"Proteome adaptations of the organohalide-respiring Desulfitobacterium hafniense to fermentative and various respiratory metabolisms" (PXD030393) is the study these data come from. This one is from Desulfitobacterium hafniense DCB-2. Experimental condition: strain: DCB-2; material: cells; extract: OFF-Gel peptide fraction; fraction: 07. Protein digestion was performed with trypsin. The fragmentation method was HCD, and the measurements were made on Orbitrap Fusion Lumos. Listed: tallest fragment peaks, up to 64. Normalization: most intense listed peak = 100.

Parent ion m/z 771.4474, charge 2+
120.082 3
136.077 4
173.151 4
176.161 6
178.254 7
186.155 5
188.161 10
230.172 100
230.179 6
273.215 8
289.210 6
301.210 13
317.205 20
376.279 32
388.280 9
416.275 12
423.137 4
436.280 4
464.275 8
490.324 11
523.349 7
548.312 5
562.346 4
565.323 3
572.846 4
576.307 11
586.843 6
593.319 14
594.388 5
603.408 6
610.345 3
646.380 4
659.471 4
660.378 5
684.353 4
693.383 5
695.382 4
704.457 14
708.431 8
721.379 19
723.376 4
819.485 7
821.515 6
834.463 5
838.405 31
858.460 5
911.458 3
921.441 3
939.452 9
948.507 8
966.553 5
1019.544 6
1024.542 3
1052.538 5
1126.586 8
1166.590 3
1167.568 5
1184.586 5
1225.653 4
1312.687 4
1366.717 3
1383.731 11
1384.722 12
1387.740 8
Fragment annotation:
Imm-F	120.082
Imm-Y	136.077
intact tag	230.172
a1	273.215
b1	301.210
y1	376.279
a2	436.280
b2	464.275
y2	523.349
a3	565.323
b3	593.319
y3	594.388
a4	693.383
y4	708.431
b4	721.379
y5	821.515
b5	834.463
b6	948.507
b7	1019.544
Candidates:
1. (tmt)-AYEQINAFK(tmt) (0.99)
Elemental formula: C66[13C]8H114N14[15N]2O19; Calculated mass: 1540.8655 Da; Mass error: +9.5 ppm; Matched intensity: 45%; Backbone bonds with an ion: 8 of 8; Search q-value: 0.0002; Organism: Desulfitobacterium hafniense; Precursor neutral mass: 1540.880 Da; Order not fixed by the main ion series: none
Apparently also in the isolation window: (tmt)-SVC(cam)FDTLNK(tmt), 2+, precursor 771.43. Ions: b2 416.275, y2 490.324, b3 576.307, y3 603.408, y4 704.457, b4 723.376, y5 819.485, b5 838.405, b6 939.452, y6 966.553, b7 1052.538, y7 1126.586, b8 1166.590, y8 1225.653